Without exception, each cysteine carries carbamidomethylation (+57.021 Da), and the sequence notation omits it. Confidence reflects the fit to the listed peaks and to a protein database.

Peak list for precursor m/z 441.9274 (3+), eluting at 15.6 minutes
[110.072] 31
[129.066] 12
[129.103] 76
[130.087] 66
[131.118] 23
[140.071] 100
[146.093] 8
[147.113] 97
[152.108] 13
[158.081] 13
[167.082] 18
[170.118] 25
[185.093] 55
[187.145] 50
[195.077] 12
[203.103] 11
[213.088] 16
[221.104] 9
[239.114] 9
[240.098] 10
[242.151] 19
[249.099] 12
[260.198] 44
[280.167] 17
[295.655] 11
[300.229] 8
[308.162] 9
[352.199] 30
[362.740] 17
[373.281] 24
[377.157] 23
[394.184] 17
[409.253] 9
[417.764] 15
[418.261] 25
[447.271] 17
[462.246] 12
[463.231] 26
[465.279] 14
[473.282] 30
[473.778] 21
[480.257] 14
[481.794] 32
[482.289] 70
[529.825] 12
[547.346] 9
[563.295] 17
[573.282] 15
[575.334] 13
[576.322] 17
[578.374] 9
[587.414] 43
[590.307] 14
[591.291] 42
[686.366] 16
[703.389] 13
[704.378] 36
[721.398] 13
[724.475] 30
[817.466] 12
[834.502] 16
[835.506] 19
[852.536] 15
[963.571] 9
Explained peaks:
y1: 147.113
y2: 260.198
y3: 373.281
y3 2+: 187.145
y4: 587.414
y5: 724.475
y5 2+: 362.740
y6: 852.536
y8 2+: 547.346
y1-H2O: 129.103
y1-NH3: 130.087
y6-NH3: 835.506
y6-NH3 2+: 418.261
y7-NH3: 963.571
y7-NH3 2+: 482.289
b2-H2O: 213.088
a2: 203.103
internal QQH: 394.184
internal QHK[hydroxyisobutyryl]: 480.257
H immonium: 110.072
Call: ETLQQHK[hydroxyisobutyryl]LLK
Match confidence: fairly high, 90%
Calculated mass: 1322.7558 Da
Mass error: +3.4 ppm
Intensity explained: 44%
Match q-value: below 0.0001
Species: Mus musculus

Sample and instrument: The origin of the sample is Mus musculus. The study examines how lactate accumulating during the ischemia stage of ischemic stroke affects brain injury through protein lysine lactylation. Label-free proteome and lactylproteome profiling compared mouse ischemic cortex from sham mice, mice after 6 h ischemia, and mice after 1.5 h ischemia plus 24 h reperfusion, with three replicates per group. Digestion was done with trypsin. Fragment spectra were generated by HCD and measured on Q Exactive Plus.